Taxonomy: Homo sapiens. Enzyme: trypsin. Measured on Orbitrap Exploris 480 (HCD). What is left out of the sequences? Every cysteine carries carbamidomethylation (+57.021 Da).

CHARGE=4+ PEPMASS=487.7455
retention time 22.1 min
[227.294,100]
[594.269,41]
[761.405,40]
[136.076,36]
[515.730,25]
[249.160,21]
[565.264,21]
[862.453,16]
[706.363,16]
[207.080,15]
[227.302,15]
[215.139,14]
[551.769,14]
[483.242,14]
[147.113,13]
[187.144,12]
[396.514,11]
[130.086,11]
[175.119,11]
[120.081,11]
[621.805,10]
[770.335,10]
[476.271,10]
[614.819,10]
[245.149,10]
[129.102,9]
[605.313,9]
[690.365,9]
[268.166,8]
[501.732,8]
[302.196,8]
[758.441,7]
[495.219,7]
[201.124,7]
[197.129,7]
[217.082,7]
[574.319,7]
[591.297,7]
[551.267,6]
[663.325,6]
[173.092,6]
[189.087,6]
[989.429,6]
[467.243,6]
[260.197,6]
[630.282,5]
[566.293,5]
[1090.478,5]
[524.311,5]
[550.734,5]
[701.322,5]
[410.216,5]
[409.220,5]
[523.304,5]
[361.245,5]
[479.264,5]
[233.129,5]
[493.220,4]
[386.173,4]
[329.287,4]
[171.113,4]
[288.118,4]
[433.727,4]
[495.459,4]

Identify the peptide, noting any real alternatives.
NM[Oxidation]RSQHPYVLTEDTLK
Probability: 0.99
Other contenders: none

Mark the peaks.
y1-H2O at 129.102; y1-NH3 at 130.086; imm Y at 136.076; y1 at 147.113; y2 at 260.197; y3 at 361.245; y4 at 476.271; prec-H2O^4 at 483.242; b8^2 at 515.730; b9^2 at 565.264; internal PYVLT at 574.319; y5 at 605.313; b10^2 at 621.805; b11-H2O^2 at 663.325; y6 at 706.363; b6 at 770.335

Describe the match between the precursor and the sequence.
We calculate m/z 487.7453, so the error is +0.5 ppm.